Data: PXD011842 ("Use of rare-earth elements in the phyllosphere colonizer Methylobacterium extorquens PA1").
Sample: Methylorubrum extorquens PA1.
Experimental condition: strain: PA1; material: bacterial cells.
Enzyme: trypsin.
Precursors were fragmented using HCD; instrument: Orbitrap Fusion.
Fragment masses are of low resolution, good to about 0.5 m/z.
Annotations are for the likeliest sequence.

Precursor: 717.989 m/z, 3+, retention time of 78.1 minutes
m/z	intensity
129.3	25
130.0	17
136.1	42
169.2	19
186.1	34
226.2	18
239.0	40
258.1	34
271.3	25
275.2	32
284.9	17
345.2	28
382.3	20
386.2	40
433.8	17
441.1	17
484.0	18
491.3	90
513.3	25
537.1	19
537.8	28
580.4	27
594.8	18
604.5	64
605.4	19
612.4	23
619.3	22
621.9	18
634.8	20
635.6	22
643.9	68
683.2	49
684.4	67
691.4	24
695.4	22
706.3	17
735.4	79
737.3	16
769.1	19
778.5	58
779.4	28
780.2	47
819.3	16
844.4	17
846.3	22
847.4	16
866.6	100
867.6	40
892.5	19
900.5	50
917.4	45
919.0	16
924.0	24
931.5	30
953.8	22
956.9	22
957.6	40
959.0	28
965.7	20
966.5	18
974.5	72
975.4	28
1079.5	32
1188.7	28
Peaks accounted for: {"imm(Y)": 136.1, "y2": 275.2, "b4 2+": 284.9, "b3": 382.3, "y7 2+": 433.8, "y4": 491.3, "b9 2+": 537.1, "y5": 604.5, "y5 isotope": 605.4, "b11-H2O 2+": 634.8, "b11 2+": 643.9, "b5": 683.2, "y6": 735.4, "b6": 846.3, "y7": 866.6, "y7 isotope": 867.6, "b7": 917.4, "y8": 965.7, "b8": 974.5, "b8 isotope": 975.4, "y9": 1079.5}
Candidate sequences:
* HDEWDYAGVNVMMLSEQK: very high, 99%
Modified residues: none
Backbone bonds with an ion: 13 of 17
Precursor neutral mass: 2150.945 Da